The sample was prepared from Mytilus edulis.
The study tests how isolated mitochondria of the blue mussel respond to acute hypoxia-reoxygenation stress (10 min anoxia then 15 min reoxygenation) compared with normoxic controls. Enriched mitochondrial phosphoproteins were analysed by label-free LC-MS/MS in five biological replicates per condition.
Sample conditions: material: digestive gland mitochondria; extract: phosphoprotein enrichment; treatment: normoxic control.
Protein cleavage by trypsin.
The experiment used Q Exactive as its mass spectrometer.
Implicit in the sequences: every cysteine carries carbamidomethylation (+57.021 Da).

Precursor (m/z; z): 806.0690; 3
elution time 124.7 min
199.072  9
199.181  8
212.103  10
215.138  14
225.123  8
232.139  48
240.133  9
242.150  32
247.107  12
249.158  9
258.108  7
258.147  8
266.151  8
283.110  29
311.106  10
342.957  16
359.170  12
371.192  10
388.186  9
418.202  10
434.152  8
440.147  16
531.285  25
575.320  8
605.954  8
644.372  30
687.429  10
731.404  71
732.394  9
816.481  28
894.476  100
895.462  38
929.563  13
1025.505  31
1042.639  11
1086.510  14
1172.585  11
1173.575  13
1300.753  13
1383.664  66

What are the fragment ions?
mz,ion
894.476,y8
731.404,y7
1383.664,y12
232.139,y2
242.150,b2
1025.505,y9
644.372,y6
531.285,y5
359.170,int PNF
1172.585,y10
212.103,int PN
418.202,y4
371.192,b3
225.123,b2-NH3
266.151,y5^2
258.108,int QE

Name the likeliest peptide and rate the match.
LQEYLEKEPNFMYSLLADGR
Estimated confidence: 0.99

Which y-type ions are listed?
y2, y4, y5, y6, y7, y8, y9, y10 and y12.

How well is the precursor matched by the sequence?
Theoretical m/z = 806.0666, thus error = +2.9 ppm.